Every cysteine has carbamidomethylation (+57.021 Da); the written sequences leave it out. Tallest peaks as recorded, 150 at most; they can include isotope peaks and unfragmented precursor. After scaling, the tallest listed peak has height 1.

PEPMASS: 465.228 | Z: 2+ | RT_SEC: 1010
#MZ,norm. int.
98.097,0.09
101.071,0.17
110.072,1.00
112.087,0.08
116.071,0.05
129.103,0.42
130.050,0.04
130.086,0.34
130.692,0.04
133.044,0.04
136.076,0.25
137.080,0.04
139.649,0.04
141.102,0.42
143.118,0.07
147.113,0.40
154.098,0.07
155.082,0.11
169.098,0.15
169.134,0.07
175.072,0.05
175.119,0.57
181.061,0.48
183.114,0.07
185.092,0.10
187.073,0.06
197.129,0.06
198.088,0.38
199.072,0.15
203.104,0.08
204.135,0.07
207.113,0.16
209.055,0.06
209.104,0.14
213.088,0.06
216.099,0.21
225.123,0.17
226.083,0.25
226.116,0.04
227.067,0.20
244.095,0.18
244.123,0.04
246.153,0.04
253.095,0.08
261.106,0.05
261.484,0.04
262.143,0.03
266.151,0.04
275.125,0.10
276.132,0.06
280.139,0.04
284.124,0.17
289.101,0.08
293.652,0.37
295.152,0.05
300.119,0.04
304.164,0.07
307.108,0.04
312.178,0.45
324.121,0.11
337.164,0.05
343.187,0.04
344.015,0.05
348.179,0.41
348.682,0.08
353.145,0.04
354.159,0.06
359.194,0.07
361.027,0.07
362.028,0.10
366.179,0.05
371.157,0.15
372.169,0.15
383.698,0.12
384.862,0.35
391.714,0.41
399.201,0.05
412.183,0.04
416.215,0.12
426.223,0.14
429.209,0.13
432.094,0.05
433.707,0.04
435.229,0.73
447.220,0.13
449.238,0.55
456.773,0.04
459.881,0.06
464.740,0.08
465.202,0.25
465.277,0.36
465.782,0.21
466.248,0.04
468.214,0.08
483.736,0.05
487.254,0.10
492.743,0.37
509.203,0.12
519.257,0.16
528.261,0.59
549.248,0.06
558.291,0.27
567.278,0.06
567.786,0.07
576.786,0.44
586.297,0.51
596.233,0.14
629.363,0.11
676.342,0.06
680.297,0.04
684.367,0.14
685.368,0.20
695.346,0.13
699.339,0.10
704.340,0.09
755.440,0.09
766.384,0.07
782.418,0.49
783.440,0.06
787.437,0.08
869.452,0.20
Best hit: YAHAAGPDK
Match probability: 0.99
Monoisotopic mass: 928.4403 Da
Intensity explained: 22%
Bonds covered: 8 of 8
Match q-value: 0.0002
Protein match: glycerophosphodiester phosphodiesterase (BmGlpQ, Q7YZB5)
Protein's organism: Bombyx mori
Order not shown by the fragments: none
Fragment assignments: H immonium (110.072) | y1-H2O (129.103) | y7²⁺ (348.179) | y1 (147.113) | y1-NH3 (130.086) | y6 (558.291) | Y immonium (136.076) | a2 (207.113) | b3 (372.169) | y7 (695.346) | y8²⁺ (383.698) | y4 (416.215) | y5 (487.254) | y7²⁺ iso1 (348.682) | y8 (766.384) | y3 (359.194) | b3-H2O (354.159) | internal-HAAG (337.164) | Y immonium iso1 (137.080) | y2 (262.143)
Apparently also in the isolation window: QDPADSPVHHHR [z=3] - y1 (175.119) | b2 (244.095) | y2 (312.178) | b4 (412.183) | y3 (449.238) | y4 (586.297) | y5 (685.368) | y6 (782.418) | y7 (869.452)

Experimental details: Source organism: Bombyx mori. Recorded for this sample: material: whole animal; time: pupa, day 3 post-pupation; stage: pupa. Proteins were cut into peptides with trypsin. MS2 spectra: HCD, acquired on Orbitrap Exploris 480.